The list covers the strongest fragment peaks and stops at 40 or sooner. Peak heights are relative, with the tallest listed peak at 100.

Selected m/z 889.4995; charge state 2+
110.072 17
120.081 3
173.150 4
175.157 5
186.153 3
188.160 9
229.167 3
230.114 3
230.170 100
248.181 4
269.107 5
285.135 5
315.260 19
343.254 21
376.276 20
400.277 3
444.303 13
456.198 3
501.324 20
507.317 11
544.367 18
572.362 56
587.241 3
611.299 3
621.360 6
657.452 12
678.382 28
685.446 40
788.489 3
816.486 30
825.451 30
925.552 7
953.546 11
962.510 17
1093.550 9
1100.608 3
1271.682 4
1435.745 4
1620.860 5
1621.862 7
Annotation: 376.276: y(1) +K(+229.16) | 507.317: y(2) +M | 621.360: y(3) +N | 678.382: y(4) +G | 825.451: y(5) +F | 962.510: y(6) +H | 1093.550: y(7) +M | 1435.745: y(11) | 343.254: b(1) +(+229.16)-L | 444.303: b(2) +T | 501.324: b(3) +G | 572.362: b(4) +A | 685.446: b(5) +I | 816.486: b(6) +M | 953.546: b(7) +H | 1100.608: b(8) +F | 1271.682: b(10) +GN | 315.260: a(1) | 544.367: a(4) | 657.452: a(5) | 788.489: a(6) | 925.552: a(7) | 230.114: internal TGA | 269.107: internal MH | 285.135: internal HF | 456.198: internal HFGN | 110.072: imm(H) | 120.081: imm(F) | 230.170: intact tag
Best hit: (+229.16)-LTGAIMHFGNMK(+229.16)
Confidence: confident
Mods: a TMT 6/10/11-plex tag on the N-terminus and a TMT 6/10/11-plex tag on K12
Molecular formula: C74[13C]8H134N18[15N]2O19S2
Precursor mass error: +3.4 ppm
Bonds covered: 11 of 11
Organism: Mus musculus
Neutral mass: 1776.984 Da

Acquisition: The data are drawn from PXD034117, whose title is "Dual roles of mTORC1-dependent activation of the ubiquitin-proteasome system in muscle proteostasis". The sample under study is from Mus musculus. Sample conditions: material: skeletal muscle. Proteins were cut into peptides with trypsin. Mass spectrometer: Q Exactive HF.